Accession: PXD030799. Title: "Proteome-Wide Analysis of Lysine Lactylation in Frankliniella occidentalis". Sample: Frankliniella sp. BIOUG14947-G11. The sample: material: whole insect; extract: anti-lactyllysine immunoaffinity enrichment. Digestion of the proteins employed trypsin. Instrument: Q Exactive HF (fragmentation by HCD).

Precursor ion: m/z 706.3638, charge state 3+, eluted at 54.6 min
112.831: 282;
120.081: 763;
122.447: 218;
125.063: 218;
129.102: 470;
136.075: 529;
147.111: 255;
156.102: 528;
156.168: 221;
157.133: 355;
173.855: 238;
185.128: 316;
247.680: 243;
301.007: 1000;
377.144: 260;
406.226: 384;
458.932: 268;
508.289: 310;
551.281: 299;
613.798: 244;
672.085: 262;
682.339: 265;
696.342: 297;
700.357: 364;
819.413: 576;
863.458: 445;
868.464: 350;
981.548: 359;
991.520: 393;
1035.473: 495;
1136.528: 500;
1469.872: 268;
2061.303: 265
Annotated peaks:
m/z 147.111: y1 +K
m/z 819.413: y7
m/z 1035.473: y9 +SE
m/z 1136.528: y10 +T
m/z 682.339: y13^2 +GGL
m/z 508.289: b4
m/z 406.226: b7^2 +FVG
m/z 868.464: b8 +G
m/z 981.548: b9 +L
m/z 129.102: y1-18
m/z 700.357: precursor-18^3
m/z 120.081: imm F
Top hit: HGK[Lactyl]IFVGGLTSELSDDEIK
Reliability: outside chance, 35%
Other candidates: something unlisted - favoured, 65%